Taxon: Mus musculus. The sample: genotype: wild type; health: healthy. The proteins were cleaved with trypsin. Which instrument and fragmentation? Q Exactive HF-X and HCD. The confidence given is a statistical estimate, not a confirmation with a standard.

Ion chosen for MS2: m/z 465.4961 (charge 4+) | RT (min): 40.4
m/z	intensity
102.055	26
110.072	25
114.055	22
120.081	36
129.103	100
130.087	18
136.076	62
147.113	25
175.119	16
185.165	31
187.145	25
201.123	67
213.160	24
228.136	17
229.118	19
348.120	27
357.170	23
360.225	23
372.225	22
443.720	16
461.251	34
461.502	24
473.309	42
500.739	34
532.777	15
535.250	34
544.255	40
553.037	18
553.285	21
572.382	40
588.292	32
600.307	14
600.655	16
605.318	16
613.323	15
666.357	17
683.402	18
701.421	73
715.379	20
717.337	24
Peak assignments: 147.113 (y1), 360.225 (y3), 473.309 (y4), 572.382 (y5), 701.421 (y6), 129.103 (b2^2), 443.720 (b9^2), 500.739 (b10^2), 544.255 (b11^2), 130.087 (y1-NH3), 535.250 (b11-H2O^2), 102.055 (imm. E)
Rank 1: KKSPSEN(deam)GGNSAEVLNVK (0.85)
Modifications: deamidation on N7; Calculated monoisotopic mass: 1857.9432 Da; Precursor mass error: +6.5 ppm; Matched intensity: 40%; Bonds covered: 9 of 17; Protein match: Myosin light chain kinase, smooth muscle (Mylk, Q6PDN3); Taxon: Mus musculus; Observed mass: 1857.955 Da; Order taken from the database: S3-G9, N16-V17